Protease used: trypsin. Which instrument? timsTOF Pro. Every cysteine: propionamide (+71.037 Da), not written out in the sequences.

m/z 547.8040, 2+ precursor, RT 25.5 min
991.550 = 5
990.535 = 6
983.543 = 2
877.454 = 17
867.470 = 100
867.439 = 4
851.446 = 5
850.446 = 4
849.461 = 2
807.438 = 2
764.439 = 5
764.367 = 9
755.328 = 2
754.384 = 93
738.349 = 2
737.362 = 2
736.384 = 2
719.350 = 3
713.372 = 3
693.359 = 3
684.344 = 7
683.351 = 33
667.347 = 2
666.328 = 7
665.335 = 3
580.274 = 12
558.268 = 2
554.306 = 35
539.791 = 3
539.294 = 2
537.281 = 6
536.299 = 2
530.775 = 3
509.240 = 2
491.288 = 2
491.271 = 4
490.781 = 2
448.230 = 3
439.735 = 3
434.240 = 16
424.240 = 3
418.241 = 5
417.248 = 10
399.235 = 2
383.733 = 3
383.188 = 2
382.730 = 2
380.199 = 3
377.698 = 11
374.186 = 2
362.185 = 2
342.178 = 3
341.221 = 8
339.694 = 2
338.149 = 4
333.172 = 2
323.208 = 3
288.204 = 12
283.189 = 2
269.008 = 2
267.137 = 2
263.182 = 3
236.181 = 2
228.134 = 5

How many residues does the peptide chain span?
Residues: 9.

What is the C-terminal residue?
That is arginine (R).

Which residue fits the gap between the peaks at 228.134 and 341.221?
A difference of 113.087 is observed; it matches leucine or isoleucine (L/I), residue mass 113.084.

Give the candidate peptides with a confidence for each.
NIIAEHEIR
Reliability: very high

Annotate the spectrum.
228.134 b(2), 288.204 y(2), 323.208 b(3)-H2O, 333.172 y(5)-H2O^2+, 338.149 internal-AEH, 341.221 b(3), 342.178 y(5)^2+, 377.698 y(6)^2+, 399.235 y(3)-H2O, 417.248 y(3), 434.240 y(7)^2+, 490.781 y(8)^2+, 491.288 y(8)^2+ isotope, 509.240 internal-EHEI, 536.299 y(4)-H2O, 537.281 y(4)-NH3, 539.294 precursor-NH3^2+, 554.306 y(4), 665.335 y(5)-H2O, 666.328 y(5)-NH3, 683.351 y(5), 736.384 y(6)-H2O, 737.362 y(6)-NH3, 754.384 y(6), 849.461 y(7)-H2O, 850.446 y(7)-NH3, 867.470 y(7)

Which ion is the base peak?
Peak at m/z 867.470, assigned y(7): the last 7 residues (IAEHEIR), charge 1+.